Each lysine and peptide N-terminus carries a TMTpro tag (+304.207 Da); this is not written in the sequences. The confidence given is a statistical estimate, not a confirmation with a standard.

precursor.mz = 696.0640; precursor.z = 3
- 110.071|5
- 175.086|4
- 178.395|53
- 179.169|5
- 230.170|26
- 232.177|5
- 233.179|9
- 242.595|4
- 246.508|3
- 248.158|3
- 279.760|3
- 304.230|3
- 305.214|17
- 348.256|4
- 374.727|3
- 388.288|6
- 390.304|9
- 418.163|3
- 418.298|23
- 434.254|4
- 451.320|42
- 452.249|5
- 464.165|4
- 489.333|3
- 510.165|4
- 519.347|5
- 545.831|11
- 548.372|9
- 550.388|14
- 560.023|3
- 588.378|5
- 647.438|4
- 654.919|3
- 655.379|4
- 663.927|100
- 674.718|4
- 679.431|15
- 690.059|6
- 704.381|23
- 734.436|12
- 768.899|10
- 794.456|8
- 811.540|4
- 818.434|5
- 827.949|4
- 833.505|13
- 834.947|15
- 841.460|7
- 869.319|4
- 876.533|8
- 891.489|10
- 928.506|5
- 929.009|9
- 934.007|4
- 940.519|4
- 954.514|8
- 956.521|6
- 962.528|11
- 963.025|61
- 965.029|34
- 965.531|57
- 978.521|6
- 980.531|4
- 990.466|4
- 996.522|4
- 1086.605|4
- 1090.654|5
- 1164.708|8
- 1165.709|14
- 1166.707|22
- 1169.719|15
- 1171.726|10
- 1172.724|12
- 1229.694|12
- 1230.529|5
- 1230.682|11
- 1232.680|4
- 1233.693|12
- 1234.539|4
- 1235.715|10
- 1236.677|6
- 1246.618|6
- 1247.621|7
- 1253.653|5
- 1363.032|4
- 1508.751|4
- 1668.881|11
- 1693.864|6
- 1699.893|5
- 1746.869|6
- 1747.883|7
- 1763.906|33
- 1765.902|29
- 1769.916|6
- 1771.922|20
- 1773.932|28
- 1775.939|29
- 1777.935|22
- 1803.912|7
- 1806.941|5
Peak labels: 451.320: y1+ +K, 550.388: y2+ +V, 679.431: y3+ +E, 794.456: y4+ +D, 1668.881: y12+, 834.947: y12++, 418.298: b1+ +I, 519.347: b2+ +T, 734.436: b5+ +SGA, 833.505: b6+ +V, 1090.654: b8+ +TR, 545.831: b8++, 704.381: b10++ +W(ox)D, 768.899: b11++ +E, 818.434: b12++ +V, 978.521: y5-H2O+, 390.304: a1+, 690.059: precursor-H2O+++, 305.214: cleaved tag
Top hit: ITSGAVTRW(ox)DEVK [90%]
Modifications: oxidation on W9
Elemental formula: C80[13C]14H154N20[15N]4O28
Calculated monoisotopic mass: 2085.1715 Da
Bonds covered: 9 of 12
Observed mass: 2085.170 Da
Stretches of unproven order: S3-A5, T7-R8

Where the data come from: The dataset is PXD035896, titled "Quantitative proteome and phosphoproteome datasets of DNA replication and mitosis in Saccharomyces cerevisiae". Species of origin: Saccharomyces cerevisiae. Cells harvested by centrifugation, rinsed with 20% TCA, digested, TMT-labelled and multiplexed; proteome and phosphopeptide-enriched fractions analysed on Orbitrap Fusion Lumos and Orbitrap Eclipse. Sample conditions: strain: W303; material: cells; genotype: wild type; medium: YEPD (yeast extract, peptone, glucose); method: TMT isobaric labelling. Digested with trypsin. How were the ions fragmented? By HCD.